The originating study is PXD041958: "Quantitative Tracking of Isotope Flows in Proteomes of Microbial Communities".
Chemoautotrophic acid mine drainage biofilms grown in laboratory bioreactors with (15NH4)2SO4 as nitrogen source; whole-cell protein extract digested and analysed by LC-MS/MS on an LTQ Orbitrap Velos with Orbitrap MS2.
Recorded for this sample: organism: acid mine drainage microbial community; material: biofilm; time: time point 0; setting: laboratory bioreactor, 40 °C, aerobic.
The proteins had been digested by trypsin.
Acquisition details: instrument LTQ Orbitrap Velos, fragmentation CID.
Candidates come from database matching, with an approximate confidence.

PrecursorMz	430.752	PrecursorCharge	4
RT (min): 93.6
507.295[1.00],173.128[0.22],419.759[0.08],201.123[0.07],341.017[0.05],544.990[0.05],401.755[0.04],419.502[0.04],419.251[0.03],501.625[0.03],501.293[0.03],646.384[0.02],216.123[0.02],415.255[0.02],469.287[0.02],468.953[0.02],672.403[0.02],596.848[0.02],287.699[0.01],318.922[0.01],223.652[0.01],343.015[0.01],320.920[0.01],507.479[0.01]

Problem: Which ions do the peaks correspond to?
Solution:
223.652: y4++
287.699: y5++ +K
401.755: y7++ +LD
596.848: y10++ +FKD
646.384: y11++ +V
468.953: y12+++ +L
507.295: y13+++ +D
544.990: y14+++ +I
201.123: b2 +SI
173.128: a2
469.287: y12+++ isotope

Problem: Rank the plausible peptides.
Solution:
* SIDLVFKDLDKLVSK (confidence 99%)

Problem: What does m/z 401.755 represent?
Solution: The peak at m/z 401.755 comes from y7++, that is, the last 7 residues (LDKLVSK), charge 2+.

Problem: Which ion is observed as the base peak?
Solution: m/z 507.295 is labelled y13+++, which refers to the last 13 residues (DLVFKDLDKLVSK), charge 3+.

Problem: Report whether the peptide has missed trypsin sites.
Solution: missed=2; after K7 and K11.